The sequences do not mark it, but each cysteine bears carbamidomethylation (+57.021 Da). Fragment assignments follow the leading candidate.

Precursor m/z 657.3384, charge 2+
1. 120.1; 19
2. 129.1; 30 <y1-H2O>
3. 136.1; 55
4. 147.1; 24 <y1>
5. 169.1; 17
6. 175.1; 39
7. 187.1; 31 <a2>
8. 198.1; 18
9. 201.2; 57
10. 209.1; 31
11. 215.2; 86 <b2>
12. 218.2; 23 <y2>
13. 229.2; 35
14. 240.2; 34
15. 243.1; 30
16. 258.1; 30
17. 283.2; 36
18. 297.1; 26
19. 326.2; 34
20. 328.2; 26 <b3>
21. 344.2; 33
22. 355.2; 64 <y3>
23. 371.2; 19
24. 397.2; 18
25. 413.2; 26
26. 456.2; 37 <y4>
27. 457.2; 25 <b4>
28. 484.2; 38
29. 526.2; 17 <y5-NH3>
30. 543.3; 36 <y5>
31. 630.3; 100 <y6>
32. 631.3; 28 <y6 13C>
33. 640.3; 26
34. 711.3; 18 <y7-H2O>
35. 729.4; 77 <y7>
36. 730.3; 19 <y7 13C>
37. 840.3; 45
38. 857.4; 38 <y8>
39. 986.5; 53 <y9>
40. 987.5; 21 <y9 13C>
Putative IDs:
* VDIEQVSSTHAK, secure
Modifications: none | Calculated mass: 1312.6623 Da | Neutral mass: 1312.662 Da | Specificity: one end was not made by the enzyme

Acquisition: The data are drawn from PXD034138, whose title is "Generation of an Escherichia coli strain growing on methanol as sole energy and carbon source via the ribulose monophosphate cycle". Source organism: Escherichia coli. Conditions of this sample: material: cells. The proteins were cleaved with trypsin. Instrument for these spectra: Orbitrap Fusion Lumos. Fragment m/z values are accurate only to about 0.5.